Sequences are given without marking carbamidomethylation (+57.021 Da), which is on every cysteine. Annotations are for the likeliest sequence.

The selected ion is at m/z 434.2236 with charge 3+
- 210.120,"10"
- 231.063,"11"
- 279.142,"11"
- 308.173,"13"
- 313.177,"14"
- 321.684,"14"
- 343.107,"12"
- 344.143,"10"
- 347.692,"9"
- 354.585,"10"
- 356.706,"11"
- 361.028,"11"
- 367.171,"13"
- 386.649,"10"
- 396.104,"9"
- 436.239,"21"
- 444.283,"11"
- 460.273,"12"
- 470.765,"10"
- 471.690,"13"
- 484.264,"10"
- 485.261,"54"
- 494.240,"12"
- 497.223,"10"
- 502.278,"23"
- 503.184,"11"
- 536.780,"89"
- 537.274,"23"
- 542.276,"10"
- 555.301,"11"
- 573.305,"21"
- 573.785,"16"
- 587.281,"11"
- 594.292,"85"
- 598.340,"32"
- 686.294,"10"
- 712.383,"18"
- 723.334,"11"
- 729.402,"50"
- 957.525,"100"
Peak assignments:
y4 502.278
y6 729.402
y8 957.525
y9^2 536.780
y10^2 594.292
b3 344.143
b6 686.294
y4-NH3 485.261
y5-NH3 598.340
y6-NH3 712.383
Best candidate: IDDIDNLGNRR
Conf.: very high
Also possible: n/a
Mods: none | Molecular formula: C52H89N19O20 | Calculated monoisotopic mass: 1299.6531 Da | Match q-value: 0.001 | Protein match: DNA-directed RNA polymerase subunit beta (rpoB, B8GZW7) | Species: Caulobacter vibrioides | Peptide ends: one end was not made by the enzyme | Order not fixed by the main ion series: I4-D5, G8-R11

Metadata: Sample organism: Caulobacter vibrioides NA1000. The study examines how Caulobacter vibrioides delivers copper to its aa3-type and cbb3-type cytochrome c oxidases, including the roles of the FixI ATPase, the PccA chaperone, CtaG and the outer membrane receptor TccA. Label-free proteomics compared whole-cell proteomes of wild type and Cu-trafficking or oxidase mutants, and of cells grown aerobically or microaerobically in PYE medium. The sample was digested using trypsin. These spectra were measured on timsTOF Pro.